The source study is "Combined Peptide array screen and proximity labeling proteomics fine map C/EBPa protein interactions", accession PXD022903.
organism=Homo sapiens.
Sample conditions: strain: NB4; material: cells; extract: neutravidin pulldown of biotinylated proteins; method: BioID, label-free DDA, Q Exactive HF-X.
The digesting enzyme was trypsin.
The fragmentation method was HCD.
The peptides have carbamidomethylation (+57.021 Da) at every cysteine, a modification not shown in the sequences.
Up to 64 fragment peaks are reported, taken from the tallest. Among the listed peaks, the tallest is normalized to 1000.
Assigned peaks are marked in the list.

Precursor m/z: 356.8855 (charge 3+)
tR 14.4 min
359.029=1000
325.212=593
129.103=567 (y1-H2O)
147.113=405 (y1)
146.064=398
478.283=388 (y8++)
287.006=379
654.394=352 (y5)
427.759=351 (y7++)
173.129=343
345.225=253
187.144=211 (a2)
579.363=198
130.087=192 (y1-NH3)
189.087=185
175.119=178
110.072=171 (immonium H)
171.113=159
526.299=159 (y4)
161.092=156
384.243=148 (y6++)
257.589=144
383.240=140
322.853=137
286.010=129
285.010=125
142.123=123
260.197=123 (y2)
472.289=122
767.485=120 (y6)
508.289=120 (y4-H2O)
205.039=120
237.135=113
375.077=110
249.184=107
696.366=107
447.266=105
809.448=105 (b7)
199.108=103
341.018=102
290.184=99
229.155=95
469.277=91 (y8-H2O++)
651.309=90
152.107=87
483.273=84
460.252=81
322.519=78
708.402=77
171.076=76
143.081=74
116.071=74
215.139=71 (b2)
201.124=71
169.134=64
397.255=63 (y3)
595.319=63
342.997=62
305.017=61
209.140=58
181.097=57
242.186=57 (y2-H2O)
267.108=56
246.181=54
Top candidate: LTSLKEHIK
Reliability: near certain
Formula: C48H85N13O14 | Precursor error: +0.7 ppm | Share of listed intensity explained: 34% | Cleavages seen: 8 of 8 | Species: Homo sapiens | Observed mass: 1067.635 Da | Order not fixed by the main ion series: none